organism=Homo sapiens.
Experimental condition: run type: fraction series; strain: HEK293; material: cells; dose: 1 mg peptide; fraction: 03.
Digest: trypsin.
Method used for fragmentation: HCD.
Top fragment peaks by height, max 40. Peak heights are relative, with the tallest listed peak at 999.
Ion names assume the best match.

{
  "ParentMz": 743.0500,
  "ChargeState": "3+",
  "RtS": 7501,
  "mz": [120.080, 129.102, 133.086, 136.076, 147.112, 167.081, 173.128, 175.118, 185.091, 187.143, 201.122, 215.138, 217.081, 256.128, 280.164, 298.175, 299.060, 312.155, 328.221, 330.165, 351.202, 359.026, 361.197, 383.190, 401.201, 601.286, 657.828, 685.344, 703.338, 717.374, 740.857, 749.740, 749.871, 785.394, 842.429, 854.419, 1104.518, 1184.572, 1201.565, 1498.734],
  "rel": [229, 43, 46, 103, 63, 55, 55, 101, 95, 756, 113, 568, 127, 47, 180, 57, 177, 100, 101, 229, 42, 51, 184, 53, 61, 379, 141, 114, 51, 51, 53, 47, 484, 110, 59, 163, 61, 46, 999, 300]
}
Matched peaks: 1201.565 [y9], 187.143 [a2], 215.138 [b2], 749.871 [y12++], 601.286 [y9++], 1498.734 [y12], 330.165 [int LSE], 361.197 [y2], 280.164 [int PSL-H2O], 854.419 [y6], 657.828 [y10++], 217.081 [int SE], 201.122 [int LS], 785.394 [y13++], 136.076 [imm(Y)], 328.221 [b3], 175.118 [y1], 312.155 [int LSE-H2O], 185.091 [int PS], 401.201 [int SELA], 1104.518 [y8], 298.175 [int PSL], 167.081 [int PS-H2O], 173.128 [int LS-CO], 740.857 [y12-H2O++], 256.128 [int APS]
ID: TILSELAPSLPSYHNLEWR picked at isotope +1
Conf.: 0.90
Formula: C102H156N26O30; Backbone bonds with an ion: 10 of 18; From protein: COMM domain-containing protein 2 (COMMD2, Q86X83); Protein positions: 112-130; Residues whose order the peaks leave open: T1-I2, S4-L6, P8-S9, S12-Y13, H14-E17